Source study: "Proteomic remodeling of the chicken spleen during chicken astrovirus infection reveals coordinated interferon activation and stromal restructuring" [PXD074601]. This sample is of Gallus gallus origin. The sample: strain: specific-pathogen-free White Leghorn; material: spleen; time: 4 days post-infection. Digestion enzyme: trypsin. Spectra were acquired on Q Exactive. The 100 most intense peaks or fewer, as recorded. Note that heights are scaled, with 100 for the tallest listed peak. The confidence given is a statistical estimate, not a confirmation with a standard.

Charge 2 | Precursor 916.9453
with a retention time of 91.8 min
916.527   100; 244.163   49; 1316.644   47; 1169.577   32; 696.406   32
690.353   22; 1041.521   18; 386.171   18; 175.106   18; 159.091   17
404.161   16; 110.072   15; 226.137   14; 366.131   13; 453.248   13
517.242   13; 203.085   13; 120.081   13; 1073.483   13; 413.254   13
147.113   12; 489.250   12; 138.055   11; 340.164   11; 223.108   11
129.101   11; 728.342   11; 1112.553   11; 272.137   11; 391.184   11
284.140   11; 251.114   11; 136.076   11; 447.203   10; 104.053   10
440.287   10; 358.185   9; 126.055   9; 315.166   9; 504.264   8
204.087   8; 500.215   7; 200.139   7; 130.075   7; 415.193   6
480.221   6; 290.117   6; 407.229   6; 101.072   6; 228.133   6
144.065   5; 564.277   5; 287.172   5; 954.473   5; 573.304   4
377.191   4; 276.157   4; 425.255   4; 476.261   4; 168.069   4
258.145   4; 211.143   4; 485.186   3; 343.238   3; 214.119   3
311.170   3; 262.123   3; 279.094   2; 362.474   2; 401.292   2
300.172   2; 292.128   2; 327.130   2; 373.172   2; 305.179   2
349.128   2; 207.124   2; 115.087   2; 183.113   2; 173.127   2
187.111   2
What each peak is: y1 +K 147.113 | y2 +P 244.163 | y6 696.406 | y8 +EE 954.473 | y9 +S 1041.521 | y10 +A 1112.553 | y11 +G 1169.577 | y12 +F 1316.644 | b2 +MA 203.085 | b3 +S 290.117 | b4 +N 404.161 | b5 +I 517.242 | y1-H2O 129.101 | b5-NH3 500.215 | a3 262.123 | a5 489.250 | int SNI 315.166 | int PQN 340.164 | int PQNL 453.248 | immonium Q 101.072 | immonium M 104.053 | immonium F 120.081
ID: MASNIFGASEEPQNLPK (99%)
Modifications: none
Elemental formula: C79H125N21O27S
Calculated mass: 1831.8774 Da
Matched intensity: 41%
Measured neutral mass: 1831.876 Da
Residues the ladder does not order: M1-A2, P12-L15